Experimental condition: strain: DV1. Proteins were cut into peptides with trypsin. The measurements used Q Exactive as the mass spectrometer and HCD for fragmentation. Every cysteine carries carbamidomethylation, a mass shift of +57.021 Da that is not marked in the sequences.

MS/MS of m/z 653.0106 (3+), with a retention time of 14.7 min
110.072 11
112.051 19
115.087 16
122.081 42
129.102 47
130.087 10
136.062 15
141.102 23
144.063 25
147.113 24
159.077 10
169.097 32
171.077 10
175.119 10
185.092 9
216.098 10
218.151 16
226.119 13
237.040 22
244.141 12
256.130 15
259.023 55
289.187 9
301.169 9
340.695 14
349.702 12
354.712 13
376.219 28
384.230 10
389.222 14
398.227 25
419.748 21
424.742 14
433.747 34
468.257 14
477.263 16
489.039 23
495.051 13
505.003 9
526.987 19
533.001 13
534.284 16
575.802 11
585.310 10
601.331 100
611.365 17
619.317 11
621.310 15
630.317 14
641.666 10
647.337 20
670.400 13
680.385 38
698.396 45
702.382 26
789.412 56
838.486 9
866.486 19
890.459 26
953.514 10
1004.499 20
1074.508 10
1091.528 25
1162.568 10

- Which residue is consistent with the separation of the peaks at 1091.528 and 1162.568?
  It works out to 71.040, which fits alanine (A) (residue mass 71.037).

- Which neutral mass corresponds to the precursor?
  1956.010 Da, i.e. (m/z − 1.00728) × 3.

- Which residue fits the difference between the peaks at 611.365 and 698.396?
  Subtraction gives 87.031, which matches the residue mass of serine (S) (87.032).

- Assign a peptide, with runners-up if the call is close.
  SRKPAASPASNTSTPQSAAK
Reliability: 99%
Other candidates: n/a

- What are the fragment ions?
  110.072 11 unknown
112.051 19 unknown
115.087 16 unknown
122.081 42 unknown
129.102 47 y1-H2O
130.087 10 y1-NH3
136.062 15 unknown
141.102 23 internal PA-CO
144.063 25 unknown
147.113 24 y1
159.077 10 internal AS
169.097 32 internal PA
171.077 10 unknown
175.119 10 unknown
185.092 9 internal SP
216.098 10 internal NT
218.151 16 y2
226.119 13 internal PQ
237.040 22 unknown
244.141 12 b2
256.130 15 internal ASP
259.023 55 unknown
289.187 9 y3
301.169 9 y6++
340.695 14 b7-H2O++
349.702 12 b7++
354.712 13 unknown
376.219 28 y4
384.230 10 unknown
389.222 14 b8-H2O++
398.227 25 b8++
419.748 21 unknown
424.742 14 b9-H2O++
433.747 34 b9++
468.257 14 b10-H2O++
477.263 16 b10++
489.039 23 unknown
495.051 13 unknown
505.003 9 unknown
526.987 19 unknown
533.001 13 unknown
534.284 16 b11++
575.802 11 b12-H2O++
585.310 10 unknown
601.331 100 y6
611.365 17 b6
619.317 11 b13-H2O++
621.310 15 y13-H2O++
630.317 14 y13++
641.666 10 unknown
647.337 20 prec-NH3+++
670.400 13 a7
680.385 38 b7-H2O
698.396 45 b7
702.382 26 y7
789.412 56 y8
838.486 9 a9
866.486 19 b9
890.459 26 y9
953.514 10 b10
1004.499 20 y10
1074.508 10 y11-NH3
1091.528 25 y11
1162.568 10 y12

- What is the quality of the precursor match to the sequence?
  The m/z should be 653.0081 in theory, so the error is +3.8 ppm.

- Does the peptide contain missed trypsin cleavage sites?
  1 found, after R2.

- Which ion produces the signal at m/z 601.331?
  The ion at m/z 601.331 is y6, corresponding to the last 6 residues (PQSAAK), charge 1+.

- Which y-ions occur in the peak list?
  y1, y2, y3, y4, y6, y7, y8, y9, y10, y11, y12 and y13.